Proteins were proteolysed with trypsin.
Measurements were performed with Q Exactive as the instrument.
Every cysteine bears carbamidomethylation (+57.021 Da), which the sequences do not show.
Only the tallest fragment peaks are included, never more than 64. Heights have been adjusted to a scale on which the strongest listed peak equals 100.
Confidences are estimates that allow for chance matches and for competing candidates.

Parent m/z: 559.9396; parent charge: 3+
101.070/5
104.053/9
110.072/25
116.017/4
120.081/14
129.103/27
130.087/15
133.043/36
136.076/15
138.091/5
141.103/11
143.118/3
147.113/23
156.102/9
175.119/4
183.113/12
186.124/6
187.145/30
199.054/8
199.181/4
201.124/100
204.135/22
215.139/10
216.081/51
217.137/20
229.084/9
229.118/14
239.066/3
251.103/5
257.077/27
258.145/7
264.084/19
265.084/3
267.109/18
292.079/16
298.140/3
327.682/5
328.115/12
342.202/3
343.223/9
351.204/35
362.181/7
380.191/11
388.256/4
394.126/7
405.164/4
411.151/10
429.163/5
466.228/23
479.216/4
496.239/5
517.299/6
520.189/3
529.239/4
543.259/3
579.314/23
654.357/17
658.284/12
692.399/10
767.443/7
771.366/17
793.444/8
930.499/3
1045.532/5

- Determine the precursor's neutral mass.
  (m/z − 1.00728) × 3 = 1676.797 Da.

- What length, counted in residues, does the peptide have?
  13 amino acid residues.

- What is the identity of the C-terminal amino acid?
  Lysine, K.

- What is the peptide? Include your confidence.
  * DLCMIDYLHELQK	high

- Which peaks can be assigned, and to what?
  147.113 y1; 138.091 y2(2+); 388.256 y3; 517.299 y4; 654.357 y5; 327.682 y5(2+); 767.443 y6; 930.499 y7; 1045.532 y8; 229.118 b2; 520.189 b4; 129.103 y1-18; 130.087 y1-17; 258.145 y2-17; 201.124 a2; 362.181 internal LHE-18; 380.191 internal LHE; 405.164 internal LCM; 529.239 internal DYLH; 543.259 internal YLHE; 101.070 Q immonium; 104.053 M immonium; 110.072 H immonium; 133.043 C(cam) immonium; 136.076 Y immonium